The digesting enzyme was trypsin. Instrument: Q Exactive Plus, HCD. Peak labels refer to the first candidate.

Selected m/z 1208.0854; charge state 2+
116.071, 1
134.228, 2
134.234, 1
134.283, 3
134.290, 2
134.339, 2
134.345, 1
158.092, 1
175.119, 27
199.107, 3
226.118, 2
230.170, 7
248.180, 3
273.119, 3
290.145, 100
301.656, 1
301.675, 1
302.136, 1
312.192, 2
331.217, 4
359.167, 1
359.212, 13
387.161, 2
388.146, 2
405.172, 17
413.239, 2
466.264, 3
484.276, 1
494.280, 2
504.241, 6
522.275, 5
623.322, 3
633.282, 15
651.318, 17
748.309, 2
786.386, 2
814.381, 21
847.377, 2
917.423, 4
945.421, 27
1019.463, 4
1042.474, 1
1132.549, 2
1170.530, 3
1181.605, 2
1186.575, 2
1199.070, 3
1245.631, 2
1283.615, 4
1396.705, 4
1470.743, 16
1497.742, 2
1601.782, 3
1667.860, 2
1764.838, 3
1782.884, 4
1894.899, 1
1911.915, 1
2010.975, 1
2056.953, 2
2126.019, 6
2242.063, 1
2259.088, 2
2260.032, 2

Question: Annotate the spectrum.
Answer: 175.12 y1, 290.15 y2, 405.17 y3, 504.24 y4, 633.28 y5, 748.31 y6, 847.38 y7, 1019.46 y9, 1132.55 y10, 1245.63 y11, 623.32 y11++, 1470.74 y13, 1601.78 y14, 1764.84 y15, 2056.95 y17, 359.21 b1, 522.28 b2, 651.32 b3, 814.38 b4, 945.42 b5, 1042.47 b6, 1170.53 b7, 1283.62 b8, 1396.71 b9, 1497.74 b10, 1667.86 b12, 1782.88 b13, 1911.92 b14, 2010.98 b15, 2126.02 b16, 158.09 y1-NH3, 273.12 y2-NH3, 387.16 y3-H2O, 388.15 y3-NH3, 1894.90 b14-NH3, 331.22 a1, 494.28 a2, 786.39 a4, 917.42 a5, 1199.07 p-H2O++, 226.12 internal PQ, 230.17 cleaved tag

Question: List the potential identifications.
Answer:
- [TMT6plex]-EYEYMPQLLTAVDEVN[Deamidated]DR: 99%